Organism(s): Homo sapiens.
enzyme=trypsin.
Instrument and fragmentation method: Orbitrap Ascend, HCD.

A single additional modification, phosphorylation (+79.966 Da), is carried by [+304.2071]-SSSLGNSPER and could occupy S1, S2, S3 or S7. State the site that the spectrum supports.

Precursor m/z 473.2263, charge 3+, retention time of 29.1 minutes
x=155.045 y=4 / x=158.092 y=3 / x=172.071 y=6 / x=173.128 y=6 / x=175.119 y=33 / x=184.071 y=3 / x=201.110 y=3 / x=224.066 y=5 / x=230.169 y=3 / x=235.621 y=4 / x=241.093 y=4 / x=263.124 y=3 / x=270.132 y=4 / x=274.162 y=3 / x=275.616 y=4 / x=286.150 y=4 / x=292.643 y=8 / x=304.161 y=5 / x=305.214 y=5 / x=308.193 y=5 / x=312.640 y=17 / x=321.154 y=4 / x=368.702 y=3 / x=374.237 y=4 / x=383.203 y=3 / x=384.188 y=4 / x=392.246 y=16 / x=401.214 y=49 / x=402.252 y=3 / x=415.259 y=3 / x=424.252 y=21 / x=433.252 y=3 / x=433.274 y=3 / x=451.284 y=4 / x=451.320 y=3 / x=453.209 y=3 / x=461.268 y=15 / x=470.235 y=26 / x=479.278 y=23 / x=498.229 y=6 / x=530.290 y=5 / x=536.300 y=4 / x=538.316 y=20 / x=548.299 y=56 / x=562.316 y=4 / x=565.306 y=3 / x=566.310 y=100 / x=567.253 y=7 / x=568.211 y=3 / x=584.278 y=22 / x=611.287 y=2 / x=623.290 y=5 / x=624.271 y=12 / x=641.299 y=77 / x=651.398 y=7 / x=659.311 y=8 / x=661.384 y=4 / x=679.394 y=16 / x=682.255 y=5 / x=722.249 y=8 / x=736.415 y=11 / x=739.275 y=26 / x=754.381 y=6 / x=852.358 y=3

The site is S7, that is, [+304.2071]-SSSLGNS[+79.9663]PER. Evidence: b3 at 566.310, b4 at 679.394 and y6 at 739.275. Fits S7. Does not fit S3. S7, not S2, is consistent with b2 at 479.278, b3 at 566.310 and y6 at 739.275. The ions b2 at 479.278, b3 at 566.310 and y6 at 739.275 fit S7 and not S1.

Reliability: very strong
Peak assignments:
158.092,y1-NH3
172.071,int GN
175.119,y1
201.110,y3++
235.621,y4-H3PO4++
286.150,y2-H2O
292.643,y5-H3PO4++
304.161,y2
305.214,whole tag
321.154,y6-H3PO4++
383.203,y3-H2O
384.188,y3-NH3
392.246,b1
401.214,y3
451.284,a2
461.268,b2-H2O
470.235,y4-H3PO4
479.278,b2
538.316,a3
548.299,b3-H2O
566.310,b3
568.211,y4
584.278,y5-H3PO4
641.299,y6-H3PO4
651.398,a4
661.384,b4-H2O
679.394,b4
682.255,y5
722.249,y6-NH3
736.415,b5
739.275,y6
754.381,y7-H3PO4
852.358,y7